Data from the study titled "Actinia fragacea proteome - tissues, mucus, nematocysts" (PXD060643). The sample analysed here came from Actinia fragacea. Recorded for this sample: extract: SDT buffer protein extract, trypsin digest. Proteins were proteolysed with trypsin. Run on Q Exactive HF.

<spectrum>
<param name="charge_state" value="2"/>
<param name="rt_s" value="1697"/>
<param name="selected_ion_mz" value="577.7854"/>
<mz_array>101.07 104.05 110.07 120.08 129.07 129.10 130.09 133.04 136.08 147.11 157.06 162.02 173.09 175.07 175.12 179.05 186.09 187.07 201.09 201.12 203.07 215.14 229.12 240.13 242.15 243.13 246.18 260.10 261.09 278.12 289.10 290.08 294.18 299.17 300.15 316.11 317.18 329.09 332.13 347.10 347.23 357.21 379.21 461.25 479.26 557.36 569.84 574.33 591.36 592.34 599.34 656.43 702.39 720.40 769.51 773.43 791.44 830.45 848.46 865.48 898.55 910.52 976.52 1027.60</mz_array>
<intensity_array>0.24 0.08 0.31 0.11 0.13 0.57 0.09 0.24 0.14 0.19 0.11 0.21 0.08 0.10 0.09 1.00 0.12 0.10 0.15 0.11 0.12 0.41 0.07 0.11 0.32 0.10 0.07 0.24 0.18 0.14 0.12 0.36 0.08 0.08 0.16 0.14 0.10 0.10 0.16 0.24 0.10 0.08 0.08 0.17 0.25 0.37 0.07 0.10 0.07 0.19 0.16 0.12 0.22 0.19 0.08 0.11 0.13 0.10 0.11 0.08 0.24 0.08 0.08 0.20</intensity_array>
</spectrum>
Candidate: EIVHLQAGQC[Carbamidomethyl], 99%
Molecular formula: C48H79N15O16S; Monoisotopic mass: 1153.5550 Da; Mass error: +1.1 ppm; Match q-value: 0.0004; Measured neutral mass: 1153.556 Da; Peptide ends: one end was not made by the enzyme; Stretches of unproven order: E1-I2, V3-H4
Matched peaks: y1 at 179.05; a2 at 215.14; y2-NH3 at 290.08; imm(H) at 110.07; b4 at 479.26; imm(C(cam)) at 133.04; y3-NH3 at 347.10; imm(Q) at 101.07; b6-H2O at 702.39; b5 at 592.34; b6 at 720.40; b4-H2O at 461.25; b7 at 791.44; y2-H2O at 289.10; b8 at 848.46; b7-H2O at 773.43; b8-H2O at 830.45; b5-H2O at 574.33; b2 at 243.13; b9 at 976.52; internal HLQ at 379.21